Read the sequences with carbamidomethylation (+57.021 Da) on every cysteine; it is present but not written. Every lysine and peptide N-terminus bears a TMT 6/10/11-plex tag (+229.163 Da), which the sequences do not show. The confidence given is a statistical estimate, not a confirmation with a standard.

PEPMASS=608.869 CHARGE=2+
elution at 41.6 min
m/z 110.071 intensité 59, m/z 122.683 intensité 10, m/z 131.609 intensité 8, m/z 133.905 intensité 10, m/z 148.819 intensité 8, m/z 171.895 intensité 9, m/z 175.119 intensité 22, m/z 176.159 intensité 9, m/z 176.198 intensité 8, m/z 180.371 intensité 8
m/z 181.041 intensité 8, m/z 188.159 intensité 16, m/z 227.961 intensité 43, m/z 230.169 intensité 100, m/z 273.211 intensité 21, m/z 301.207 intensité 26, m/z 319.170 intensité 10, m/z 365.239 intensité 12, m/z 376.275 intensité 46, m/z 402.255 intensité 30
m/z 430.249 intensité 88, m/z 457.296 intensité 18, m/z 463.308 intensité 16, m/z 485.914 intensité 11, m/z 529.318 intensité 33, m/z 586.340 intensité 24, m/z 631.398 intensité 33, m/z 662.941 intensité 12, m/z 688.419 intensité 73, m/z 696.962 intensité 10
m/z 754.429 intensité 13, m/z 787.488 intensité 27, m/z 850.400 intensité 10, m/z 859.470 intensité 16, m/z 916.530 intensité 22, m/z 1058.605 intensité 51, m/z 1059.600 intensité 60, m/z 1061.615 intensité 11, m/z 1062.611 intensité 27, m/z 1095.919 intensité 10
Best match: AQ[Deamidated]VGPASK [0.99]
Chemical formula: C48[13C]8H95N11[15N]2O16
Matched intensity: 54%
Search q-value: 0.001
Precursor neutral mass: 1215.723 Da
Order not fixed by the main ion series: P5-A6
Fragment ions:
230.169	tag ion
273.211	a1
301.207	b1
376.275	y1
402.255	a2
430.249	b2
463.308	y2
529.318	b3
586.340	b4
631.398	y4
688.419	y5
754.429	b6
787.488	y6
916.530	y7

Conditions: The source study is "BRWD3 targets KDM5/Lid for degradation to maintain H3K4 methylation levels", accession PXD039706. The origin of the sample is Drosophila melanogaster. Proteins were subjected to digestion with trypsin. Acquisition details: instrument Orbitrap Fusion, fragmentation HCD.